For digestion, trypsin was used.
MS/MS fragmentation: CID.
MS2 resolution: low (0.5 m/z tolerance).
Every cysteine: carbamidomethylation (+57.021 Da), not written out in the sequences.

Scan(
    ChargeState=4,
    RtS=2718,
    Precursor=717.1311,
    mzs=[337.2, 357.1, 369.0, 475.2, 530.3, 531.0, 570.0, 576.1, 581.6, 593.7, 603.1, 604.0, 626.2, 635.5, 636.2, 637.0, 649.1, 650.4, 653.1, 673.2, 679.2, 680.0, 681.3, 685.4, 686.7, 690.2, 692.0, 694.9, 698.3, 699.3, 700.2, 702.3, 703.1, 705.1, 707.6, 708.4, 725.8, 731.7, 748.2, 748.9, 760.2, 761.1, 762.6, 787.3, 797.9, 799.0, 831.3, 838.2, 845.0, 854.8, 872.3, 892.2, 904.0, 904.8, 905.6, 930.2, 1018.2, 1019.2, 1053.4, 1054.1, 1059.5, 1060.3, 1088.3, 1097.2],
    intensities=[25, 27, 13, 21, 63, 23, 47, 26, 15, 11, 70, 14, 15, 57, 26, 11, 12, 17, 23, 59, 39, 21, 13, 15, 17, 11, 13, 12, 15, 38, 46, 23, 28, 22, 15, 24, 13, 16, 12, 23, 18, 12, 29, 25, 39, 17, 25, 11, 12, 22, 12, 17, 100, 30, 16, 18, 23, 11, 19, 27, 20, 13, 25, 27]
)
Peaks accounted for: 576.1 y5 | 673.2 y6 +P | 337.2 y6++ | 760.2 y7 +S | 831.3 y8 +A | 1059.5 y10 +PM | 748.2 b14++ | 570.0 b16+++ +PD | 904.0 b17++ +V | 603.1 b17+++ | 635.5 b18+++ +P | 1018.2 b19++ +M | 679.2 b19+++ | 1053.4 b20++ +A | 1097.2 b21++ +S | 1060.3 y10 iso1
Top hit: AALHVVSKPVQEVHPDVPMASPNVSTR
P(correct): 90%
Modifications: none | Chemical formula: C125H205N37O38S | Intensity explained: 37% | Bond coverage: 8 of 26 | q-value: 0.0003 | Measured neutral mass: 2864.495 Da | Order taken from the database: A1-H14, P15-D16, N23-R27